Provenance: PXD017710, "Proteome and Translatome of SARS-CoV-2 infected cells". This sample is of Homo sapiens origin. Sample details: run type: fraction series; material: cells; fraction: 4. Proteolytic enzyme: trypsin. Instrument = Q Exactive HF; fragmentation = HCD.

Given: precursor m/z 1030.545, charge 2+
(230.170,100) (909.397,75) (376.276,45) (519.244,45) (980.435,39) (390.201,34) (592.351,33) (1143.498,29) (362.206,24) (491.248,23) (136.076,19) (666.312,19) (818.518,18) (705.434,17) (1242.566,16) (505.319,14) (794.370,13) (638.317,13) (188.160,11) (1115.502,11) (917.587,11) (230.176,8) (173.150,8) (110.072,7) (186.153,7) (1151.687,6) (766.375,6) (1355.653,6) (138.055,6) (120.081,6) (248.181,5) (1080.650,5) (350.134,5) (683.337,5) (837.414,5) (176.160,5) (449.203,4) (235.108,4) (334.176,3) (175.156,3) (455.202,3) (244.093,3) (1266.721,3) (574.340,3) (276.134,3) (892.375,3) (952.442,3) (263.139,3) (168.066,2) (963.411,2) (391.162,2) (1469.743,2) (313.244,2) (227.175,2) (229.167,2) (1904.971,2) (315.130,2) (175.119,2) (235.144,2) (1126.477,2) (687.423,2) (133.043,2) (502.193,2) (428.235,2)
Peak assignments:
* 120.081 = imm. F
* 133.043 = imm. C(cam)
* 136.076 = imm. Y
* 227.175 = int LL
* 230.170 = intact tag
* 235.108 = int AY
* 235.144 = int YV-CO
* 244.093 = int QD
* 263.139 = int YV
* 276.134 = int FQ
* 315.130 = int QDA
* 334.176 = int AYV
* 350.134 = int DAY
* 362.206 = a1
* 376.276 = y1
* 390.201 = b1
* 391.162 = int FQD
* 449.203 = int DAYV
* 491.248 = a2
* 505.319 = y2
* 519.244 = b2
* 574.340 = y3-H2O
* 592.351 = y3
* 638.317 = a3
* 666.312 = b3
* 687.423 = y4-H2O
* 705.434 = y4
* 766.375 = a4
* 794.370 = b4
* 818.518 = y5
* 892.375 = b5-NH3
* 909.397 = b5
* 917.587 = y6
* 952.442 = a6
* 963.411 = b6-NH3
* 980.435 = b6
* 1080.650 = y7
* 1115.502 = a7
* 1126.477 = b7-NH3
* 1143.498 = b7
* 1151.687 = y8
* 1242.566 = b8
* 1266.721 = y9
* 1355.653 = b9
Match: [TMT6plex]-C[Carbamidomethyl]EFQDAYVLLSEK[TMT6plex]
Reliability: 0.99
PTMs: a TMT 6/10/11-plex tag on the N-terminus, carbamidomethylation on C1 and a TMT 6/10/11-plex tag on K13
Monoisotopic mass: 2059.0702 Da
Share of listed intensity explained: 88%
Bond coverage: 12 of 12
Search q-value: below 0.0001
From protein: 60 kDa heat shock protein, mitochondrial (HSPD1, P10809)
Position in protein: 237-249
Protein's organism: Homo sapiens
Precursor neutral mass: 2059.075 Da
Residues the ladder does not order: none